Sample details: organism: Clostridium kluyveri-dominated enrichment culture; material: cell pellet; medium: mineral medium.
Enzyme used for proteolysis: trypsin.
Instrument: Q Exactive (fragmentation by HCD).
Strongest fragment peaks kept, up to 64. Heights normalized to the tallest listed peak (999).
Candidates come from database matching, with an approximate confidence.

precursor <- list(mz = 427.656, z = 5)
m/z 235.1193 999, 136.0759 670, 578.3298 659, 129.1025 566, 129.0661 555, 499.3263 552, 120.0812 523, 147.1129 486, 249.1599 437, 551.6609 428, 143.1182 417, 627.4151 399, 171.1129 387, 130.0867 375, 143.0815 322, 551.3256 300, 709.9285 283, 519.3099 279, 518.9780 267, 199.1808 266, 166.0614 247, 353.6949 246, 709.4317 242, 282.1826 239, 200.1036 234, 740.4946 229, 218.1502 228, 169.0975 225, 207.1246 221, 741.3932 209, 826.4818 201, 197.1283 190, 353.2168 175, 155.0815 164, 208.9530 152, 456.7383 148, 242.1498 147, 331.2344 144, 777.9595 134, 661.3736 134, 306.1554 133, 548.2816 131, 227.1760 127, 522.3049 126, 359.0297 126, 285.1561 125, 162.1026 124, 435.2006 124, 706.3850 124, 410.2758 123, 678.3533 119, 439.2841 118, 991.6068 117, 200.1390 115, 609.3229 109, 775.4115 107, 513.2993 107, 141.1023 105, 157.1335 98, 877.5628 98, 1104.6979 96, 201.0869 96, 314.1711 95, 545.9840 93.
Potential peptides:
1. IGAAAVPHAEILNHIKPALAK, high
PTMs: none
Monoisotopic mass: 2133.2422 Da
Explained intensity: 54%
Backbone bonds with an ion: 15 of 20
Measured neutral mass: 2133.244 Da
Order not fixed by the main ion series: I1-G2, A4-V6, A9-I11
Fragment ions:
147.1129  y(1) +K
218.1502  y(2) +A
331.2344  y(3) +L
499.3263  y(5) +PA
627.4151  y(6) +K
740.4946  y(7) +I
877.5628  y(8) +H
439.2841  y(8)++
991.6068  y(9) +N
1104.6979  y(10) +L
709.4317  y(13)++ +AEI
777.9595  y(14)++ +H
518.9780  y(14)+++
826.4818  y(15)++ +P
551.3256  y(15)+++
171.1129  b(2) +IG
242.1498  b(3) +A
545.9840  b(16)+++
578.3298  b(17)+++ +P
129.1025  y(1)-H2O
130.0867  y(1)-NH3
200.1390  y(2)-H2O
143.1182  a(2)
200.1036  internal GAA
282.1826  internal PAL
306.1554  internal PHA
314.1711  internal AEI
353.2168  internal PALA
410.2758  internal IKPA
435.2006  internal PHAE
548.2816  internal PHAEI
519.3099  y(14)+++ iso1
551.6609  y(15)+++ iso1
709.9285  y(13)++ iso1